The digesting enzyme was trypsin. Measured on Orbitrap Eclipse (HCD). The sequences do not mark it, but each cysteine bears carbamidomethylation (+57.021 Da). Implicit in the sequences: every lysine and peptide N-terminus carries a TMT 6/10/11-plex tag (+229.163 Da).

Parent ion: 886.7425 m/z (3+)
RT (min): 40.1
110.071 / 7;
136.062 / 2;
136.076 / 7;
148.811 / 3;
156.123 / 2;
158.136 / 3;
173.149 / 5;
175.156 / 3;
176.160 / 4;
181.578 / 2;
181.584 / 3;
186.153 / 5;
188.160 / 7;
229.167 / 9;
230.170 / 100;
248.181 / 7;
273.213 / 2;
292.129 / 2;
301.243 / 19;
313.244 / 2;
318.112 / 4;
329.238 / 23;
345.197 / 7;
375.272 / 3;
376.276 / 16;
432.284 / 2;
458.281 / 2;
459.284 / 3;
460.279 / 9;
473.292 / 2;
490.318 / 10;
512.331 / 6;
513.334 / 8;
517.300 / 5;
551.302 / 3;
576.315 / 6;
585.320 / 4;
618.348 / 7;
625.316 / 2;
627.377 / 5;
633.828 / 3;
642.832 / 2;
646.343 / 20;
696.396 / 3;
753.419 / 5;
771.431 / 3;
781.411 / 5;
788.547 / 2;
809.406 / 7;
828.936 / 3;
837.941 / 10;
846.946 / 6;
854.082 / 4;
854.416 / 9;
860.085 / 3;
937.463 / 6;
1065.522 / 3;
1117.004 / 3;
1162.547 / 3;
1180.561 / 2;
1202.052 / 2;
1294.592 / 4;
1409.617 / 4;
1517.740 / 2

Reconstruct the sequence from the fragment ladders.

Precursor record: m/z 886.7425 | charge 3+ | neutral mass 2657.206 Da.

y series, C-terminal end first, starting from the mass of water plus a proton (19.018):
y1 376.276: +357.258 = K(+229.16)
y2 490.318: +114.042 = N
y3 627.377: +137.059 = H
The whole peptide (MH+) lies 2030.84 above the last y ion, matching a gap (residues unknown)

From a start of one proton (1.007), the b ions read from the N-terminal end:
b1 329.238: +328.231 = V with the terminal +229.16
b2 460.279: +131.041 = M
b3 517.300: +57.021 = G
b4 646.343: +129.043 = E
b5 809.406: +163.063 = Y
b6 937.463: +128.057 = Q
b7 1065.522: +128.059 = Q
b9 1294.592: +229.070 = a gap consistent with D + N
b10 1409.617: +115.025 = D

Joining the ladders at b 1409.617 and y 627.377: 622.23 = a gap (residues unknown)

The steps fix VMGEYQQ<229.070>D<622.23>HNK, where a mass stands for residues that they leave open.

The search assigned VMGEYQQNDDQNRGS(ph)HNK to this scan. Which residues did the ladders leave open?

229.070 = ND (calculated 229.070)
622.23 = QNRGS(ph) (calculated 622.222)
The peptide's calculated mass is 2657.206 Da.

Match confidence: near certain
Peak labels:
110.071	immonium H
136.076	immonium Y
230.170	whole tag
301.243	a1
318.112	MGE internal
329.238	b1
376.276	y1
432.284	a2
460.279	b2
473.292	y2-NH3
490.318	y2
517.300	b3
576.315	y8-H3PO4^2
618.348	a4
627.377	y3
633.828	y9-H3PO4^2
646.343	b4
696.396	y4-H3PO4
753.419	y5-H3PO4
781.411	a5
809.406	b5
854.082	parent-H3PO4^3
854.416	parent-H3PO4^3 isotope
937.463	b6
1065.522	b7
1162.547	b8-NH3
1294.592	b9
1409.617	b10